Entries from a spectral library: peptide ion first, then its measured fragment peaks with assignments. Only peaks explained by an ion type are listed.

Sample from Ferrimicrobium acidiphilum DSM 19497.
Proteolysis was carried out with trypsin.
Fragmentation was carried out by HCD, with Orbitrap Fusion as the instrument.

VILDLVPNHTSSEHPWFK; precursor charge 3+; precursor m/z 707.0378
{954.477, 999} [y16^2 M+1],{733.844, 732} [y12^2],{953.976, 701} [y16^2],{185.164, 536} [a2],{897.936, 350} [y15^2 M+1],{213.159, 321} [b2],{897.434, 271} [y15^2],{1467.677, 262} [y12 M+1],{1466.679, 256} [y12],{783.881, 216} [y13^2 M+1]
{783.379, 198} [y13^2],{840.420, 166} [y14^2 M+1],{577.314, 160} [y4],{342.202, 132} [internal ILD],{945.468, 130} [y16-NH3^2],{839.923, 125} [y14^2],{725.333, 101} [y12-NH3^2],{441.270, 89} [b4],{724.838, 82} [y12-H2O^2],{229.118, 76} [internal LD]
{944.972, 73} [y16-H2O^2],{1118.533, 61} [y9],{1010.515, 59} [y17^2],{628.298, 48} [y10^2],{888.932, 47} [y15-NH3^2],{1017.487, 41} [y8],{1369.641, 35} [y11],{326.240, 31} [b3],{201.124, 22} [internal LD-CO]
Probability: 99%

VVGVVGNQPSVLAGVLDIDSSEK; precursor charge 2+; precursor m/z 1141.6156
{1529.810, 999} [y15],{1133.586, 378} [y11],{1829.933, 302} [y18 M+1],{753.428, 265} [b8],{355.234, 252} [b4],{1246.656, 241} [y12],{1828.928, 239} [y18],{1062.535, 220} [y10],{736.403, 208} [b8-NH3],{906.447, 199} [y8]
{964.508, 163} [y19^2],{793.362, 126} [y7],{565.251, 116} [y5],{327.239, 107} [a4],{256.167, 106} [b3],{1928.010, 104} [y19],{1771.916, 94} [y17],{678.334, 89} [y6],{1657.877, 87} [y16],{1640.846, 86} [y16-NH3]
{1043.059, 82} [y21^2 M+1],{454.302, 74} [b5],{608.343, 71} [b7-NH3],{450.220, 61} [y4],{1132.615, 61} [precursor-H2O^2],{399.201, 59} [internal VGNQ],{1220.707, 47} [b13],{1042.560, 47} [y21^2],{625.369, 45} [b7],{1345.742, 43} [y13]
{1432.751, 43} [y14],{1005.515, 43} [y9]
Probability: 99%

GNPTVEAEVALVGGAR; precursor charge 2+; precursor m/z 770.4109
{1071.582, 999} [y11],{942.540, 461} [y10],{1170.654, 340} [y12],{684.880, 311} [y14^2],{871.503, 293} [y9],{643.389, 231} [y7],{742.463, 203} [y8],{572.354, 145} [y6],{1271.696, 144} [y13],{352.161, 142} [b4-H2O]
{360.198, 134} [y4],{451.230, 123} [b5-H2O],{427.218, 102} [internal PTVE],{1368.752, 77} [y14],{199.108, 67} [internal PT],{370.177, 57} [b4],{459.269, 54} [y5],{181.098, 46} [internal PT-H2O]
Probability: 99%

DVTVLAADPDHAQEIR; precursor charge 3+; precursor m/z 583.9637
{668.340, 999} [y12^2],{611.796, 565} [y11^2],{483.245, 458} [y8^2],{965.483, 439} [y8],{187.108, 371} [a2],{768.900, 363} [y14^2 M+1],{768.399, 297} [y14^2],{576.278, 284} [y10^2],{298.140, 248} [b3-H2O],{397.209, 237} [b4-H2O]
{717.873, 201} [y13^2],{215.103, 186} [b2],{316.151, 174} [b3],{173.129, 159} [internal VT-CO],{1080.519, 113} [y9],{540.762, 103} [y9^2],{288.204, 99} [y2],{201.124, 96} [internal VT],{1151.547, 94} [y10],{415.220, 91} [b4]
{616.340, 80} [y5],{175.119, 73} [y1],{377.204, 70} [y6^2],{753.400, 67} [y6],{371.193, 63} [internal QEI]
Probability: 99%